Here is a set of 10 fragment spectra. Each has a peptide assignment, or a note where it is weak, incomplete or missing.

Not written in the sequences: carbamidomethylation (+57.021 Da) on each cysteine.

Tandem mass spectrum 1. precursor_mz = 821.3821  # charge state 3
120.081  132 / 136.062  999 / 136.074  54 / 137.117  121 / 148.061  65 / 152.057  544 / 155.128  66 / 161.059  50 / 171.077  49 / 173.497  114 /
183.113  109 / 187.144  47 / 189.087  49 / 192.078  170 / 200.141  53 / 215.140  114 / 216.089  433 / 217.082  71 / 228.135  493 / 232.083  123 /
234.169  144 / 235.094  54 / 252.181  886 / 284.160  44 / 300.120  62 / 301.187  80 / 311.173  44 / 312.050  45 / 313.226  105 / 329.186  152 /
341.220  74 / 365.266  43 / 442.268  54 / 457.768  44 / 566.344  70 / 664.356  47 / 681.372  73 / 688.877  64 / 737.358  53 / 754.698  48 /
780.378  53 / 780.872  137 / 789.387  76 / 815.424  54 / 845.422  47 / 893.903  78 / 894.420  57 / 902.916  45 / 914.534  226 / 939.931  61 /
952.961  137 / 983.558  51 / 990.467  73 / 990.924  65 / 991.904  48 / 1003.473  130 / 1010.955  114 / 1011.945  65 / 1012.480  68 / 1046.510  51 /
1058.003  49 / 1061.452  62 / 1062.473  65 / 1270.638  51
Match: GGLLTSEEDSGFSTS[+79.9663]PK[+8.0142]DNSLPK[+8.0142]
Probability correct: 0.85
Other contenders: GGLLTSEEDSGFS[+79.9663]TSPK[+8.0142]DNSLPK[+8.0142] (prob. 0.05)
Molecular formula: C88[13C]12H161N22[15N]4O43P
Fragment annotation (best match):
120.08 immonium F
137.12 y1-H2O
155.13 y1
200.14 a3
228.14 b3
234.17 y2-H2O
252.18 y2
313.23 a4
341.22 b4
365.27 y3
442.27 b5
457.77 y8^2+
566.34 y5
681.37 y6
737.36 y13^2+
780.87 y14^2+
789.39 y15-H3PO4^2+
893.90 y16-H2O^2+
902.92 y16^2+
914.53 y8
983.56 y9-H3PO4
1010.96 y18^2+
1012.48 y19-H3PO4^2+

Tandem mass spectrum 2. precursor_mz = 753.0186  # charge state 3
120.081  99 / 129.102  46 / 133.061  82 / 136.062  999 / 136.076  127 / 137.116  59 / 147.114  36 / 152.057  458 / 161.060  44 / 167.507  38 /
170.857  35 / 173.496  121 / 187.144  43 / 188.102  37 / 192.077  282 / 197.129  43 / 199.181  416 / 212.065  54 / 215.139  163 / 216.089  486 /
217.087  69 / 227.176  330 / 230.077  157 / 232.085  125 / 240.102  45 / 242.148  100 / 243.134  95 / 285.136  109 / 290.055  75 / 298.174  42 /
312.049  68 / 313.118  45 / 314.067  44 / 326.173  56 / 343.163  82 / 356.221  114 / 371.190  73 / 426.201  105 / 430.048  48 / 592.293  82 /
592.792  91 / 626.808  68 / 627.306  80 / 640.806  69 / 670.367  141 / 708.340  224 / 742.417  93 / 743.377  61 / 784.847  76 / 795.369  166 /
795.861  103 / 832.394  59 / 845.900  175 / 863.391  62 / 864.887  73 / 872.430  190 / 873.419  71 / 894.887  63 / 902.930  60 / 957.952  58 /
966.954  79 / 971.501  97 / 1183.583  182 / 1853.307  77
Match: LLELTSSYS[+79.9663]PDVSDYK[+8.0142]EGR[+10.0083]
Probability correct: 0.99
Molecular formula: C82[13C]12H148N17[15N]6O38P
Fragment annotation:
136.08 immonium Y
199.18 a2
227.18 b2
242.15 y2
356.22 b3
371.19 y3
592.29 y10^2+
592.79 y10^2+ isotope
626.81 y11-H3PO4^2+
627.31 y11-H3PO4^2+ isotope
670.37 y5
708.34 y12-H3PO4^2+
795.37 y14-H3PO4^2+
795.86 y14-H3PO4^2+ isotope
845.90 y15-H3PO4^2+
872.43 y7
873.42 y7 isotope
894.89 y15^2+
966.95 y17-H3PO4^2+
971.50 y8
1183.58 y10

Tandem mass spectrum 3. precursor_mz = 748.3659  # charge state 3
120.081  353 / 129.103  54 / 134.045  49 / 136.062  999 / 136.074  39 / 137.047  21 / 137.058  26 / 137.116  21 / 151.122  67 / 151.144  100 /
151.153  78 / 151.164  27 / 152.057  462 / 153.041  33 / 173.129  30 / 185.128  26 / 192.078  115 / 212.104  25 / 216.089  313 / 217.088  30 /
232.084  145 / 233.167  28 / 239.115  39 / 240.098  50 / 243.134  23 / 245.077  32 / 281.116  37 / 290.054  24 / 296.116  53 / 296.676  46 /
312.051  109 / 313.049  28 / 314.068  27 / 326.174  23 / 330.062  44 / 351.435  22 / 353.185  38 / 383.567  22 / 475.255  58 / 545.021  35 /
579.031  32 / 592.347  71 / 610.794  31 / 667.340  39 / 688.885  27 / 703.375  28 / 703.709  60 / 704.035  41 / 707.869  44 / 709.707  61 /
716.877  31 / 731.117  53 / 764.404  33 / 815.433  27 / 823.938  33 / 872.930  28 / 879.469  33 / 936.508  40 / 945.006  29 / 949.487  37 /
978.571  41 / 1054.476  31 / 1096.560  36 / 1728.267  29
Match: no reliable match

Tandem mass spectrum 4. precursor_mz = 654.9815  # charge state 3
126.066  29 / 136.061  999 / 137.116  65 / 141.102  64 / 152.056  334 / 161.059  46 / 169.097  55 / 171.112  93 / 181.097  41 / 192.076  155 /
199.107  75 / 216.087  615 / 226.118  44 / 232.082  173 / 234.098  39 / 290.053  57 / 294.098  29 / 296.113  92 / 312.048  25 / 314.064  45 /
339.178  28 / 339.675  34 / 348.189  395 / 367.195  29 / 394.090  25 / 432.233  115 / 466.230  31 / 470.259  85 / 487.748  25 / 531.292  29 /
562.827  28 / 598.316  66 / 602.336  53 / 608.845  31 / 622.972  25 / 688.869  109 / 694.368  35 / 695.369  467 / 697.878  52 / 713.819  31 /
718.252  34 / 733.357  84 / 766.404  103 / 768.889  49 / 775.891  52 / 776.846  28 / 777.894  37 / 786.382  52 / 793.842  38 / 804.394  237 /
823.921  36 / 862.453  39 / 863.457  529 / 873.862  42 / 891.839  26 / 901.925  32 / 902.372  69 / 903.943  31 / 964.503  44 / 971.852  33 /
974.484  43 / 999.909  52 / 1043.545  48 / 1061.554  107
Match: SDK[+8.0142]S[+79.9663]PDLAPTPAPQSTPR[+10.0083]
Probability correct: 0.90
Other contenders: S[+79.9663]DK[+8.0142]SPDLAPTPAPQSTPR[+10.0083] (prob. 0.05)
Molecular formula: C67[13C]12H130N17[15N]6O32P
Fragment annotation (best match):
339.18 b3
339.68 y6-NH3^2+
348.19 y6^2+
367.20 APTP internal
432.23 y8^2+
470.26 y4
598.32 y5
695.37 y6
718.25 b6
733.36 b7-H3PO4
766.40 y7
804.39 b8-H3PO4
863.46 y8
902.37 b8
964.50 y9
1043.55 y10-H2O
1061.55 y10

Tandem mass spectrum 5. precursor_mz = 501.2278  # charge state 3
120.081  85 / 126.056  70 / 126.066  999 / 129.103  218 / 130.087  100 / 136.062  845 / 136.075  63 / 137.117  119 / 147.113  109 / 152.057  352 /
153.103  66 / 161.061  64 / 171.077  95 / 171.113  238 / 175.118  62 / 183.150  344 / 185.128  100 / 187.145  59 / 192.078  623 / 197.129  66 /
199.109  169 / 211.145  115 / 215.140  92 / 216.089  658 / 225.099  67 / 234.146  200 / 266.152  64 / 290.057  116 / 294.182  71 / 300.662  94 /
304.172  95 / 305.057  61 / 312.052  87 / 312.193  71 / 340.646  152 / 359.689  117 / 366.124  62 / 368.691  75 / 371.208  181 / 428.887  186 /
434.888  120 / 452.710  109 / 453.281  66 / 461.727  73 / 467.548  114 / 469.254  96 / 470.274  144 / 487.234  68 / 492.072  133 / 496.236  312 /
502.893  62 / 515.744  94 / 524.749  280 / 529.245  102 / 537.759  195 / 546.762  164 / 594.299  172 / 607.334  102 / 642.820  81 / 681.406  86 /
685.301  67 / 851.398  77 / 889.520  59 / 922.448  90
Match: TPLTS[+79.9663]ADEHVHSK
Probability correct: 0.95
Other contenders: TPLT[+79.9663]SADEHVHSK (prob. 0.05)
Molecular formula: C60H97N18O25P
Fragment annotation (best match):
129.10 y1-H2O
130.09 y1-NH3
147.11 y1
171.11 a2
199.11 b2
234.15 y2
294.18 b3-H2O
304.17 y5^2+
312.19 b3
359.69 y6-H2O^2+
368.69 y6^2+
371.21 y3
461.73 y8^2+
467.55 y12^3+
470.27 y4
496.24 y9-H3PO4^2+
546.76 y10-H3PO4^2+
607.33 y5
851.40 y7
922.45 y8

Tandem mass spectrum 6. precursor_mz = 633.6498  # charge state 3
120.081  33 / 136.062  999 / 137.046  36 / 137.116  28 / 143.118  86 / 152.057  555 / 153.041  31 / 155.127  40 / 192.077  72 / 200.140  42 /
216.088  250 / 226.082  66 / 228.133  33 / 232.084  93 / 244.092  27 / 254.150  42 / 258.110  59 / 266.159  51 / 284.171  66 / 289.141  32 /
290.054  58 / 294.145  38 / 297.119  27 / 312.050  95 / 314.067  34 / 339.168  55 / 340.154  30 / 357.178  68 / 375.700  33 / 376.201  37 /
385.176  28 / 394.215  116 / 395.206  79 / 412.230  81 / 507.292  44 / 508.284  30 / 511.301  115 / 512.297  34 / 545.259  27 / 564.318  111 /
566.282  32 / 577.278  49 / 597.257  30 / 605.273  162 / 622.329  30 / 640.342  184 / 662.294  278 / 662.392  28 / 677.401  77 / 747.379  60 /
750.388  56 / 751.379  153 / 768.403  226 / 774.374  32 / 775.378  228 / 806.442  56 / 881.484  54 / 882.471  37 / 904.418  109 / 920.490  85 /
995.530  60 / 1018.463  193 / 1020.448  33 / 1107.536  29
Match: R[+10.0083]SS[+79.9663]AIGIENIQEVQEK[+8.0142]
Probability correct: 0.65
Other contenders: R[+10.0083]S[+79.9663]SAIGIENIQEVQEK[+8.0142] (prob. 0.35)
Fragment annotation (best match):
137.12 y1-H2O
155.13 y1
200.14 NI-CO internal
226.08 EN-H2O internal
228.13 NI internal
244.09 EN internal
254.15 b2
258.11 QE internal
266.16 y2-H2O
284.17 y2
339.17 IEN-H2O internal
357.18 IEN internal
375.70 y6-H2O^2+
394.22 y3-H2O
395.21 y3-NH3
412.23 y3
507.29 b5-H3PO4
511.30 y4
512.30 y4 isotope
564.32 b6-H3PO4
566.28 b10^2+
577.28 a5
605.27 b5
622.33 y5-H2O
640.34 y5
662.29 b6
677.40 b7-H3PO4
747.38 a7
750.39 y6-H2O
751.38 y6-NH3
768.40 y6
775.38 b7
806.44 b8-H3PO4
881.48 y7
904.42 b8
920.49 b9-H3PO4
995.53 y8
1018.46 b9
1107.54 y9-NH3

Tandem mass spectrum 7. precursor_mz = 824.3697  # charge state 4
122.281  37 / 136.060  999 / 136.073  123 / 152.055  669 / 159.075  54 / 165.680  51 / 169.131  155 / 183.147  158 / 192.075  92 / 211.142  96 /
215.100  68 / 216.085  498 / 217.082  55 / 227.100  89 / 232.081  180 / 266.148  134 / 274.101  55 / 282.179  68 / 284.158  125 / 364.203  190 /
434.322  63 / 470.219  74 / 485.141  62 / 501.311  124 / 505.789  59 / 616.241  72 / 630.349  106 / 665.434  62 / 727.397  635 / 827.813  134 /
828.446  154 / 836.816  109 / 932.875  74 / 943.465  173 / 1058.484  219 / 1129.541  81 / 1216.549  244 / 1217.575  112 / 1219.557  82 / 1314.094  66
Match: none found

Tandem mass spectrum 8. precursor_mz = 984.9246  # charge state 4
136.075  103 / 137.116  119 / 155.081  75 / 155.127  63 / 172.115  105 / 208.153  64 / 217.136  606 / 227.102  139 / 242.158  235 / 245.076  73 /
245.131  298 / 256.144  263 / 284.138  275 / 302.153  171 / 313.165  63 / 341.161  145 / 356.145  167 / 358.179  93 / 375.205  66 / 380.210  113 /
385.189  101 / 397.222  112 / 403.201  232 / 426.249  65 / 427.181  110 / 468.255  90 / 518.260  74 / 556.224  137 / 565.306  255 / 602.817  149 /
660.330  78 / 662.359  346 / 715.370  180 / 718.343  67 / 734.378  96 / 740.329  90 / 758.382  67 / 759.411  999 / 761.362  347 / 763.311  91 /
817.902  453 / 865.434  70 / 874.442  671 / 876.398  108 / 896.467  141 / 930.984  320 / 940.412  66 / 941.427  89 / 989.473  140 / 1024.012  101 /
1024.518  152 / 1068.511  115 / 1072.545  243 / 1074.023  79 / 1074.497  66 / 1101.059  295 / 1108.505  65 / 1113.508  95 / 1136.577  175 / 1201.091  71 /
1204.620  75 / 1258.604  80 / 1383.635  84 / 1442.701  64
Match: MLGTPEEAES[+79.9663]S[+79.9663]EDEAGPWILLSDDK[+8.0142]GDHPPPPESK[+8.0142]
Probability correct: 0.65
Other contenders: MLGT[+79.9663]PEEAES[+79.9663]SEDEAGPWILLSDDK[+8.0142]GDHPPPPESK[+8.0142] (prob. 0.15); MLGT[+79.9663]PEEAESS[+79.9663]EDEAGPWILLSDDK[+8.0142]GDHPPPPESK[+8.0142] (prob. 0.15)
Fragment annotation (best match):
137.12 y1-H2O
155.08 GP internal
155.13 y1
217.14 a2
227.10 PE internal
242.16 y2
245.08 ED internal
245.13 b2
284.14 b3-H2O
302.15 b3
341.16 GPW internal
356.15 PEE internal
375.21 a4
380.21 y7^2+
385.19 b4-H2O
397.22 PWI internal
403.20 b4
427.18 PEEA internal
468.26 y4
518.26 PPPPE internal
556.22 PEEAE internal
565.31 y5
602.82 y11^2+
660.33 y12^2+
662.36 y6
715.37 y19^3+
734.38 y20^3+
740.33 b7-H2O
759.41 y7
761.36 y14^2+
817.90 y15^2+
865.43 y16-H2O^2+
874.44 y16^2+
896.47 y8
930.98 y17^2+
940.41 b9-H2O
1068.51 y10
1072.55 y19^2+
1101.06 y20^2+
1136.58 y21^2+
1201.09 y22^2+
1204.62 y11
1258.60 y23^2+

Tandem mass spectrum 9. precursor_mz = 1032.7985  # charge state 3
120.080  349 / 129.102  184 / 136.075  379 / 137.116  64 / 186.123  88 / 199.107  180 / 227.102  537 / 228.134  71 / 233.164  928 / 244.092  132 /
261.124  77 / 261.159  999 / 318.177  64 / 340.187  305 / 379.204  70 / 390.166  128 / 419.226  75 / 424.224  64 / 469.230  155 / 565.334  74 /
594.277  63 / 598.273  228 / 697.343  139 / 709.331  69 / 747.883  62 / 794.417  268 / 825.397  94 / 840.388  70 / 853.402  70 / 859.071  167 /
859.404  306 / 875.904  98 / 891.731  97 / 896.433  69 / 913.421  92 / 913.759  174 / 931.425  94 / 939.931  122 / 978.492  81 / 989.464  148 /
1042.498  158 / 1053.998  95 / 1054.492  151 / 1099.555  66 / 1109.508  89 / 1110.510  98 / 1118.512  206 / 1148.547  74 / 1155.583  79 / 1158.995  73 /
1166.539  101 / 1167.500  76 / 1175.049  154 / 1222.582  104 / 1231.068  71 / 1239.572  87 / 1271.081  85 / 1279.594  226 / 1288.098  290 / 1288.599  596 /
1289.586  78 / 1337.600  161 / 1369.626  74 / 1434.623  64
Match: IFYPEIEEVQALDDTERGSGGFGS[+79.9663]TGKN
Probability correct: 0.55
Other contenders: IFYPEIEEVQALDDTERGS[+79.9663]GGFGSTGKN (prob. 0.35); IFYPEIEEVQALDDT[+79.9663]ERGSGGFGSTGKN (prob. 0.05)
Fragment annotation (best match):
120.08 immonium F
136.08 immonium Y
186.12 GK internal
199.11 PE-CO internal
227.10 PE internal
228.13 VQ internal
233.16 a2
261.12 YP internal
261.16 b2
318.18 y3
340.19 PEI internal
390.17 YPE internal
419.23 y4
424.22 b3
469.23 PEIE internal
598.27 PEIEE internal
697.34 PEIEEV internal
840.39 y17-H3PO4^2+
875.90 y18-H3PO4^2+
891.73 y25^3+
939.93 y19-H3PO4^2+
989.46 y20-H3PO4^2+
1054.00 y21-H3PO4^2+
1054.49 y21-H3PO4^2+ isotope
1118.51 y22-H3PO4^2+
1159.00 y22-NH3^2+
1167.50 y22^2+
1175.05 y23-H3PO4^2+
1239.57 y24-H3PO4^2+
1288.10 y25-H3PO4^2+
1288.60 y25-H3PO4^2+ isotope
1369.63 b26-H3PO4^2+
1434.62 y14

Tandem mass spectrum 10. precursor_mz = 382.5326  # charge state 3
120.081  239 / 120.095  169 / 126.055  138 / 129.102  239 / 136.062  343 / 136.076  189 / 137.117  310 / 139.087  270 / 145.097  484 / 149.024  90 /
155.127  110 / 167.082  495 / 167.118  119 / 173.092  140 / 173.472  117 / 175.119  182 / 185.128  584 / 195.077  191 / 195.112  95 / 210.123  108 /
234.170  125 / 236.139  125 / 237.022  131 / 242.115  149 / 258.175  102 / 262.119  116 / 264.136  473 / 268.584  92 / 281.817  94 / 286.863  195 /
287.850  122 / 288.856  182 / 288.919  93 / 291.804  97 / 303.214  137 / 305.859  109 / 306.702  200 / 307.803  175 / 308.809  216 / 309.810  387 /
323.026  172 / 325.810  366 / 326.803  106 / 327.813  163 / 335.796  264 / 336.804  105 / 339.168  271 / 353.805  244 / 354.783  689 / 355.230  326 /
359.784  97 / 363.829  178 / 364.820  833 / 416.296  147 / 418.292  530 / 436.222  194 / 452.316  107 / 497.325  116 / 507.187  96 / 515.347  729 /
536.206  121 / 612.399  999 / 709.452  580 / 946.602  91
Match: TAS[+79.9663]PPPPPK[+8.0142]R[+10.0083]
Probability correct: 0.95
Molecular formula: C35[13C]12H79N8[15N]6O16P
Fragment annotation:
145.10 a2
167.12 y1-H2O
173.09 b2
185.13 y1
242.12 b3-H3PO4
258.18 y4^2+
306.70 y5^2+
339.17 b4-H3PO4
355.23 y6^2+
418.29 y3
436.22 b5-H3PO4
515.35 y4
612.40 y5
709.45 y6

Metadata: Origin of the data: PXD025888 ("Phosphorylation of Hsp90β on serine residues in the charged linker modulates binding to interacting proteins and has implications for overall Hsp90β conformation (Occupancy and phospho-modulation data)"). Origin (species): Homo sapiens. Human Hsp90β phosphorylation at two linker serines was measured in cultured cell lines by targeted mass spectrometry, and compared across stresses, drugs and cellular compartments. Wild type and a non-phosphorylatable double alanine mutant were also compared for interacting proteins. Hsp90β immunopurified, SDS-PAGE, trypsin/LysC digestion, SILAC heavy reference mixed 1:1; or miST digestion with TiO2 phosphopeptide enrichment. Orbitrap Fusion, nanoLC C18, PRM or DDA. Data were collected on Orbitrap Fusion.